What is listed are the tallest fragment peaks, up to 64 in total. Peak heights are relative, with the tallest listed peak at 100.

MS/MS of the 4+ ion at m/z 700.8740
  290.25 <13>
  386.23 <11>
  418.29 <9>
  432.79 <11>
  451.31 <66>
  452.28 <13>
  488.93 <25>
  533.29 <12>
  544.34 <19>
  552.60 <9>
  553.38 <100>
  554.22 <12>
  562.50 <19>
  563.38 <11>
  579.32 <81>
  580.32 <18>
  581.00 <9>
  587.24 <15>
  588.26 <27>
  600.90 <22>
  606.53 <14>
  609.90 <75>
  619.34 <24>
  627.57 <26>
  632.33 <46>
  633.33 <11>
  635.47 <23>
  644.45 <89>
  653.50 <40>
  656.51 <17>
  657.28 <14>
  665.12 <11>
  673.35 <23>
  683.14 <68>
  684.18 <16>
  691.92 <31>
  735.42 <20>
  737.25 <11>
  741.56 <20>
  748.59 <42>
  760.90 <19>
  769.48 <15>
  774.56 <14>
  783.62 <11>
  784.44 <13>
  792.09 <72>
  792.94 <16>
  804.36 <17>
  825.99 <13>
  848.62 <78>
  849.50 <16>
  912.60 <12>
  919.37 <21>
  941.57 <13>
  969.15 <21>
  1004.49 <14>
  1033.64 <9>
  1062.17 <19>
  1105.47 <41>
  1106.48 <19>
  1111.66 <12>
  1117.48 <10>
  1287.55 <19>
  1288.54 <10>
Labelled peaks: 290.25 y2²⁺, 418.29 b1, 432.79 y5²⁺, 451.31 y1, 452.28 y1 iso1, 533.29 b2, 553.38 b8²⁺, 579.32 y2, 580.32 y2 iso1, 609.90 b9²⁺, 632.33 b3, 633.33 b3 iso1, 644.45 b10-H2O²⁺, 653.50 b10²⁺, 691.92 y9²⁺, 735.42 y4, 748.59 y10²⁺, 774.56 b12²⁺, 792.09 y11²⁺, 804.36 b5, 848.62 y12²⁺, 912.60 b14²⁺, 919.37 b6, 941.57 y14²⁺, 969.15 b15²⁺, 1033.64 b16²⁺, 1062.17 b17²⁺, 1105.47 b8, 1106.48 b8 iso1, 1111.66 b18²⁺, 1287.55 b10-H2O, 1288.54 b10-H2O iso1
Proposed peptide: (+304.21)-IDVN(+0.98)GDGELSLEEFIEGVQK(+304.21)
P(correct): 90%
Bonds covered: 16 of 19 | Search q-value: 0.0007 | Protein match: Guanylyl cyclase-activating protein 1 (GUCA1A, P43080) | Location: 143-162

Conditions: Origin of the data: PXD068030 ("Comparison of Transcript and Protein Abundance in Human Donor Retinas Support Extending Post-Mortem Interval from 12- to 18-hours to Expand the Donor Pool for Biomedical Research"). Sample source (organism): Homo sapiens. Experimental condition: material: retina (macular punch inferior to fovea); mixed in multiplex: post-mortem interval 12 h and 18 h, 7 donors; fraction: high pH fraction 24% acetonitrile. Protease for the digest: trypsin. Which instrument and fragmentation? Orbitrap Eclipse and CID. Fragment m/z values are accurate only to about 0.5.